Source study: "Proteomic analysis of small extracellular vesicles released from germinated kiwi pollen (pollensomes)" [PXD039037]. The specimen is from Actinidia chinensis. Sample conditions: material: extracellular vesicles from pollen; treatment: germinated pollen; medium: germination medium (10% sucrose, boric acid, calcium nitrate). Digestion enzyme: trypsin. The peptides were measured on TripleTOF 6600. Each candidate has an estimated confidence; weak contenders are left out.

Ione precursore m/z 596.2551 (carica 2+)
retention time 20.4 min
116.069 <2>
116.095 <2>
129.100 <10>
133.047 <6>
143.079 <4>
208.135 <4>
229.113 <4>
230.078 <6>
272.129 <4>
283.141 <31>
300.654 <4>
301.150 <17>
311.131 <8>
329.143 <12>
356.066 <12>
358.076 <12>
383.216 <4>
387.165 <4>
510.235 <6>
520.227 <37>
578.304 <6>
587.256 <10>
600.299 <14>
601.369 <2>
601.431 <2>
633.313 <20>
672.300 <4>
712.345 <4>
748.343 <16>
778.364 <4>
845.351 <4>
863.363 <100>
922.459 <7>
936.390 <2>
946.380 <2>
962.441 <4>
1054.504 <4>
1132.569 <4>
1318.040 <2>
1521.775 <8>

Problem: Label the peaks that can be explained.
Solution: 863.363 -> y7; 520.227 -> y4; 633.313 -> y5; 301.150 -> a4; 748.343 -> y6; 329.143 -> b4; 587.256 -> precursor-H2O++; 311.131 -> b4-H2O; 230.078 -> b3; 510.235 -> y9++; 845.351 -> y7-H2O; 962.441 -> y8

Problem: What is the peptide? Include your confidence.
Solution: GDGVDDLC(+57.02)NAR
Confidence: firm, 99%

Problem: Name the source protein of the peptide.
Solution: acetyl-CoA C-acyltransferase (CEY00_Acc24964, A0A2R6PX71), residues 438 to 448; number of other genes with the same peptide: 1.

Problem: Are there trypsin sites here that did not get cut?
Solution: Zero missed sites.

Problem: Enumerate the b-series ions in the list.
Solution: b3 and b4.